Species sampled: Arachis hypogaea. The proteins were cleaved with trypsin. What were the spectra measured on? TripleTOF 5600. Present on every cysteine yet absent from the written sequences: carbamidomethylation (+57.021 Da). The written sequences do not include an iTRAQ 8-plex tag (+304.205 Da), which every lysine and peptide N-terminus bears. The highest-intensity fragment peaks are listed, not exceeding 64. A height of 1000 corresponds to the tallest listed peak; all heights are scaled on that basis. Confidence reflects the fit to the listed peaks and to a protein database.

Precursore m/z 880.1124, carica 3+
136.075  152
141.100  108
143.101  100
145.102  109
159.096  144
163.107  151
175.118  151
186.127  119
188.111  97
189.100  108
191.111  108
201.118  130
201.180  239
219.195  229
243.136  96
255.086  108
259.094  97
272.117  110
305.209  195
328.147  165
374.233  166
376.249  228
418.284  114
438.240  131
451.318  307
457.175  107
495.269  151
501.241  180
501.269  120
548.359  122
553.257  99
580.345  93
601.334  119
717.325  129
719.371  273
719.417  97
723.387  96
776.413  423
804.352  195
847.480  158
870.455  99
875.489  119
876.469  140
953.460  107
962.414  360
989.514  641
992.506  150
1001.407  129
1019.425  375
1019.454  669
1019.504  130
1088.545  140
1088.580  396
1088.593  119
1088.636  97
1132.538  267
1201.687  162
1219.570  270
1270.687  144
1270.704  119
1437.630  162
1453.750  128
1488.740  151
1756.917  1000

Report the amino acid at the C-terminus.
Arginine [R].

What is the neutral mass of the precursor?
In daltons, 2637.315, from (m/z − 1.00728) × 3.

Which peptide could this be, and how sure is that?
* AIDDGVNVLSMSIGGTSTDYYR	0.99

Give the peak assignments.
  175.118 y(1) +R
  501.241 y(3) +YY
  717.325 y(5) +TD
  804.352 y(6) +S
  962.414 y(8) +GT
  1019.454 y(9) +G
  1132.538 y(10) +I
  1219.570 y(11) +S
  1437.630 y(13) +SM
  376.249 b(1) +A
  776.413 b(5)
  875.489 b(6) +V
  989.514 b(7) +N
  1088.593 b(8) +V
  1201.687 b(9) +L
  1270.687 b(10)-H2O
  1488.740 b(12)-H2O
  847.480 a(6)
  136.075 immonium Y